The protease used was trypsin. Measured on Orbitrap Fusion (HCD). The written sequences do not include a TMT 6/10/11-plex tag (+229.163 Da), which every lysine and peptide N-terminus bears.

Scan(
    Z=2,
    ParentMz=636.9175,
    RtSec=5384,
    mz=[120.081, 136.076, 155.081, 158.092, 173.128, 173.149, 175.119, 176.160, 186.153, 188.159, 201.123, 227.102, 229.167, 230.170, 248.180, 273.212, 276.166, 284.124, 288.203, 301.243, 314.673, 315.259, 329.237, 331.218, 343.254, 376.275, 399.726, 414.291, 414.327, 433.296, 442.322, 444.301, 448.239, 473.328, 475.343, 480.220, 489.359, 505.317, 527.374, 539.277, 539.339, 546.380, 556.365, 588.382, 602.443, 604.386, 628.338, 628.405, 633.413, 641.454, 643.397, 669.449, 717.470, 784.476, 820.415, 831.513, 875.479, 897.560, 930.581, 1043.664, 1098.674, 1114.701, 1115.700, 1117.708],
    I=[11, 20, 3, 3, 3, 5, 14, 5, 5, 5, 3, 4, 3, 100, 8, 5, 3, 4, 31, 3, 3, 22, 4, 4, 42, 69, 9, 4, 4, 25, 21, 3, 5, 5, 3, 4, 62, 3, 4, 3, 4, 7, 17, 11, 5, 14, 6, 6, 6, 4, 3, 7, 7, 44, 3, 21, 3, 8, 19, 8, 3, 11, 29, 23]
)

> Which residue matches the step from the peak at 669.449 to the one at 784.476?
A gap of 115.027 fits aspartate (D), residue mass 115.027.

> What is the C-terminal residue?
Lysine, symbol K.

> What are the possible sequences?
LVNLDIK
Match probability: 99%
Other contenders: none close

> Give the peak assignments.
230.170 is intact tag | 315.259 is a1 | 343.254 is b1 | 376.275 is y1 | 414.327 is a2 | 442.322 is b2 | 489.359 is y2 | 539.339 is b3-NH3 | 556.365 is b3 | 604.386 is y3 | 628.405 is precursor-NH3 2+ | 641.454 is a4 | 669.449 is b4 | 717.470 is y4 | 784.476 is b5 | 831.513 is y5 | 897.560 is b6 | 930.581 is y6

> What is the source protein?
AT04450p (CG11891, Q8T4C5), residues 36 to 42 (other genes whose proteins hold it: 1).

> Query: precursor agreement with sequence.
The error is -1.1 ppm relative to the theoretical m/z of 636.9182.

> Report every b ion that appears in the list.
b1, b2, b3, b4, b5 and b6.